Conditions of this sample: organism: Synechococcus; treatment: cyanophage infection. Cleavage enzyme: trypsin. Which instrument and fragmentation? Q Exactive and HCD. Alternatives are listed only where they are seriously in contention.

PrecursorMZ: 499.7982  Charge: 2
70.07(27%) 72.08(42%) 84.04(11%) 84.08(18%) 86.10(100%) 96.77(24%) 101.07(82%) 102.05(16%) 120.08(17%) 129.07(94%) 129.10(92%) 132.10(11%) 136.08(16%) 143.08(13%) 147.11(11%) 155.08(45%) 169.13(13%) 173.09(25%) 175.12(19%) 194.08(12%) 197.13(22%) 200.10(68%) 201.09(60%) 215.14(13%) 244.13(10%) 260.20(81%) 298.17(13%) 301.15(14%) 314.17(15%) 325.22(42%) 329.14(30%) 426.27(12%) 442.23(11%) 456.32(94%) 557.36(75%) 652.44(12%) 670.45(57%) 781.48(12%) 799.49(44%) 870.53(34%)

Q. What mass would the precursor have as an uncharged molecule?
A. Mass (neutral) 997.582 Da, computed as (m/z − 1.00728) × 2.

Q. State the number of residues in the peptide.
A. The peptide has 10 residues.

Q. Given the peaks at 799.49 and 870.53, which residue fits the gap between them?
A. Subtraction gives 71.04, which matches the residue mass of alanine (A) (71.04).

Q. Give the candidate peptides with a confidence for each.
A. {"GAAELTPVKL": 0.99}

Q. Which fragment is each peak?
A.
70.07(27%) [immonium P] 72.08(42%) [immonium V] 84.04(11%) [immonium E-H2O] 84.08(18%) [immonium K-NH3] 86.10(100%) [immonium L/I] 96.77(24%) [?] 101.07(82%) [a2] 102.05(16%) [immonium E] 120.08(17%) [?] 129.07(94%) [b2] 129.10(92%) [?] 132.10(11%) [y1] 136.08(16%) [?] 143.08(13%) [internal AA] 147.11(11%) [?] 155.08(45%) [?] 169.13(13%) [internal PV-CO] 173.09(25%) [internal AE-CO] 175.12(19%) [?] 194.08(12%) [?] 197.13(22%) [internal PV] 200.10(68%) [b3] 201.09(60%) [internal AE] 215.14(13%) [internal LT] 244.13(10%) [?] 260.20(81%) [y2] 298.17(13%) [internal TPV] 301.15(14%) [a4] 314.17(15%) [internal AEL] 325.22(42%) [internal PVK] 329.14(30%) [b4] 426.27(12%) [internal TPVK] 442.23(11%) [b5] 456.32(94%) [y4] 557.36(75%) [y5] 652.44(12%) [y6-H2O] 670.45(57%) [y6] 781.48(12%) [y7-H2O] 799.49(44%) [y7] 870.53(34%) [y8]

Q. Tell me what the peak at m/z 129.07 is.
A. m/z 129.07: b2, the first 2 residues (GA), charge 1+.

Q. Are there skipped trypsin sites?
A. Count: 1. Location: after K9.

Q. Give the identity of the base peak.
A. The signal at m/z 86.10 corresponds to immonium L/I, namely the immonium ion of leucine or isoleucine.